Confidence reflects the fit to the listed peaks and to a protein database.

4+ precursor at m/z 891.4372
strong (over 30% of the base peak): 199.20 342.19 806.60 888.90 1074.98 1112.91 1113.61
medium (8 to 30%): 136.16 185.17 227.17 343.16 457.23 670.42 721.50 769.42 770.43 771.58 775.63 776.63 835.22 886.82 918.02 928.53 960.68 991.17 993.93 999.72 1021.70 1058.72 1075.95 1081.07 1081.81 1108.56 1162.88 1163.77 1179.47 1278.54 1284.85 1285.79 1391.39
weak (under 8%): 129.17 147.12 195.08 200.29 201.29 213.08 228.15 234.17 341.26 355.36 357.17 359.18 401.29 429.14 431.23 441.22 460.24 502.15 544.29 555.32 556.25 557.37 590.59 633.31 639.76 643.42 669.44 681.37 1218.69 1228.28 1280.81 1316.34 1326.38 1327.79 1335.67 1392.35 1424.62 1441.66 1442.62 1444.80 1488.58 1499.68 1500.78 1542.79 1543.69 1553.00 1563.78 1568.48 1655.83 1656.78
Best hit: LLDPEDVNVDQPDEKSIITYVATYYHYFSK (prob. 99%)
Monoisotopic mass: 3561.7191 Da
Intensity explained: 45%
Bond coverage: 17 of 29
Protein match: Spectrin beta chain (Sptbn2, Q68FG2)
Residues: 253-282
Precursor neutral mass: 3561.720 Da
Identified fragments: 147.12: y1 +K | 234.17: y2 +S | 544.29: y4 +YF | 681.37: y5 +H | 341.26: y5^2+ | 1108.56: y8 +TYY | 1179.47: y9 +A | 1278.54: y10 +V | 639.76: y10^2+ | 721.50: y11^2+ +Y | 1542.79: y12 +T | 1655.83: y13 +I | 928.53: y15^2+ +SI | 1162.88: y19^2+ | 1284.85: y21^2+ +DQ | 1391.39: y23^2+ +NV | 1074.98: y27^3+ | 1112.91: y28^3+ +D | 227.17: b2 +LL | 342.19: b3 +D | 1335.67: b12 | 1228.28: b22^2+ | 129.17: y1-H2O | 1424.62: y11-NH3 | 888.90: b16-H2O^2+ | 199.20: a2 | 136.16: imm(Y) | 1656.78: y13 M+1

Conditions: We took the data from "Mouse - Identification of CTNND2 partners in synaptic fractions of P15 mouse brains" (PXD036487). Sample from Mus musculus. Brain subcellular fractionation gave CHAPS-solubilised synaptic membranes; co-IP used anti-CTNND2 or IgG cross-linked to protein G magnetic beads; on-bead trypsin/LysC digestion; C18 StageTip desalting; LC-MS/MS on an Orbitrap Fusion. Sample conditions: strain: Swiss; material: brain synaptic membrane fraction; time: postnatal day 15. The protease here was trypsin. Acquired on Orbitrap Fusion with HCD. Fragment tolerance: 0.5 m/z.